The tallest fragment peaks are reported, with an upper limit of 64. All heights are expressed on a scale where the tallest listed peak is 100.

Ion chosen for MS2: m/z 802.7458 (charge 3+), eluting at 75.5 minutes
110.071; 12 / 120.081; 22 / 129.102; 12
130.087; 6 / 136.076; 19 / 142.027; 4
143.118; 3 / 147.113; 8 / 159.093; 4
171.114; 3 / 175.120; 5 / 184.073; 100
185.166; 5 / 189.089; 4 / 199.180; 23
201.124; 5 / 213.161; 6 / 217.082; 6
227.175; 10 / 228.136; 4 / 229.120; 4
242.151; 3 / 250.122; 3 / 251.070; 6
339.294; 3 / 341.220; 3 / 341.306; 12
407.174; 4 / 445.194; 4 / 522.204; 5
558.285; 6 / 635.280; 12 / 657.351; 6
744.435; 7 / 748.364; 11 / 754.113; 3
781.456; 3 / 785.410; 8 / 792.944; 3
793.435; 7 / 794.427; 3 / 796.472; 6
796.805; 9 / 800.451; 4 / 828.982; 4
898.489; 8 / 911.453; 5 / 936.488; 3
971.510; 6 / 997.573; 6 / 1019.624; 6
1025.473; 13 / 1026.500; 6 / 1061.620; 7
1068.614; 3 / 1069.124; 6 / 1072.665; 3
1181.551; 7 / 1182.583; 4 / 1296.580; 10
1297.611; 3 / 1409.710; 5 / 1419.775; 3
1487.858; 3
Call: SEVELVQLVIDGVNYLIDCER, probability 99%
Molecular formula: C105H172N26O36S | Matched intensity: 27% | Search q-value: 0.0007 | Residues the ladder does not order: S1-E2, V3-E4, G12-V13, N14-Y15, C19-E20
Assignments:
mz,ion
136.076,imm. Y
1025.473,y8
635.280,y5
748.364,y6
1296.580,y11
898.489,b8
785.410,b7
1181.551,y10
217.082,b2
558.285,b5
997.573,b9
657.351,b6
175.120,y1
522.204,y4
407.174,y3
189.089,a2
445.194,b4
341.220,int. LVQ

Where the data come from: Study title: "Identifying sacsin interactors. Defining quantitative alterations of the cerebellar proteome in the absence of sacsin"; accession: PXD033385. The study covers Homo sapiens and Mus musculus. Experimental condition: strain: C57BL/6; material: cerebellum; genotype: wild type; extract: whole tissue lysate (8 M urea); method: Orbitrap Exploris 480. The peptides come from proteins digested with trypsin. Fragment ions were generated by HCD.